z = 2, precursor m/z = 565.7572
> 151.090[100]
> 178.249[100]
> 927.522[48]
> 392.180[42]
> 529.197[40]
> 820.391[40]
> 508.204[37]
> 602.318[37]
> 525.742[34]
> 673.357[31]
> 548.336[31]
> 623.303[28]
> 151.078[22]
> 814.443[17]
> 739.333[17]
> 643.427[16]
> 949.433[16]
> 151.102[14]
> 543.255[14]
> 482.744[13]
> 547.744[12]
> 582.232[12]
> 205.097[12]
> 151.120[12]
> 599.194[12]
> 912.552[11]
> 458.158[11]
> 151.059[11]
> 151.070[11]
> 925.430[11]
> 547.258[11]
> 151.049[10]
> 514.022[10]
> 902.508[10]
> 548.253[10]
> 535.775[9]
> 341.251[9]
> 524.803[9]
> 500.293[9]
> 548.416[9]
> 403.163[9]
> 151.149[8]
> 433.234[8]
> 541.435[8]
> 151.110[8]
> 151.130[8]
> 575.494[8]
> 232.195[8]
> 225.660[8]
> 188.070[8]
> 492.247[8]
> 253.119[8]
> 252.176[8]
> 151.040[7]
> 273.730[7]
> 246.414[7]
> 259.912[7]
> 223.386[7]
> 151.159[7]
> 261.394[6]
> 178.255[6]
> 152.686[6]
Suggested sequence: YIDPIAM(ox)EY
Match confidence: confident, 99%
Lower-ranked matches: none close
PTMs: oxidation on M7
Elemental formula: C52H75N9O17S
Precursor mass error: -0.3 ppm
Share of listed intensity explained: 22%
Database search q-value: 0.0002
Measured neutral mass: 1129.500 Da
Peak labels:
- b(3), 392.180
- y(4), 529.197
- b(7), 820.391
- b(5), 602.318
- b(6), 673.357
- y(6), 739.333
- b(8), 949.433
- y(3), 458.158

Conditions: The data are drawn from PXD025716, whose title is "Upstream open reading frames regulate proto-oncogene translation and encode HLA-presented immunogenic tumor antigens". Taxon: Homo sapiens. Sample details: material: CD34-enriched hematopoietic progenitor cells from mobilized blood; clinical group: benign (no hematological malignancy); extract: HLA class I peptides (W6/32 immunoaffinity); method: nano-LC-MS/MS, Orbitrap Fusion Lumos, CID, positive. Keep in mind that nobody digested this sample with a protease before measuring it. MS2 fragmentation method: CID.